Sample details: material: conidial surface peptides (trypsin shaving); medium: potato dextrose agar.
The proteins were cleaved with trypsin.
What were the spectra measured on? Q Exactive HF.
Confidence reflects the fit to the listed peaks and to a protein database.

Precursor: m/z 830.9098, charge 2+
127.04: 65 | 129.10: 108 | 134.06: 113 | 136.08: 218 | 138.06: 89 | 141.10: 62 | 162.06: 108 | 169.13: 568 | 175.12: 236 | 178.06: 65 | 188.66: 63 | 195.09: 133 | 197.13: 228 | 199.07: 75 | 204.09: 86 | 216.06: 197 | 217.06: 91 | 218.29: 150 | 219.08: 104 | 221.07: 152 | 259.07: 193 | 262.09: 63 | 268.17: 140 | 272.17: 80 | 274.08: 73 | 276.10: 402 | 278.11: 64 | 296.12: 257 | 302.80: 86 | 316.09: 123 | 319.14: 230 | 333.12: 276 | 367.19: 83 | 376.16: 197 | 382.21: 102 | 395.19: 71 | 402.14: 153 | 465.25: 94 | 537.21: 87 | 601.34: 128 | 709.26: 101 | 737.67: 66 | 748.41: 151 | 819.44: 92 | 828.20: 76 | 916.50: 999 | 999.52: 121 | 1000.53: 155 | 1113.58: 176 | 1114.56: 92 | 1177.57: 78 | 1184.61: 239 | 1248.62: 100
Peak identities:
175.12 y1
199.07 b2-H2O
268.17 int(PVA)
296.12 b3-H2O
382.21 int(PVAN)
395.19 b4-H2O
601.34 y5
748.41 y6
819.44 y7
916.50 y8
1113.58 y10-CH4SO
1177.57 y10
1248.62 y11
Potential peptides:
1. ESPVANM[+15.9949]PAFANQLR [almost certain, 99%]
Chemical formula: C71H113N21O23S
Calculated monoisotopic mass: 1659.8039 Da
Precursor mass error: +0.7 ppm
Share of listed intensity explained: 32%
Cleavages seen: 7 of 14
Protein: chitinase (AFUA_7G05140, Q4WGI4)
Neutral mass: 1659.805 Da
Specificity: one end was not made by the enzyme
Residues the ladder does not order: E1-V4, N6-M7, A11-L14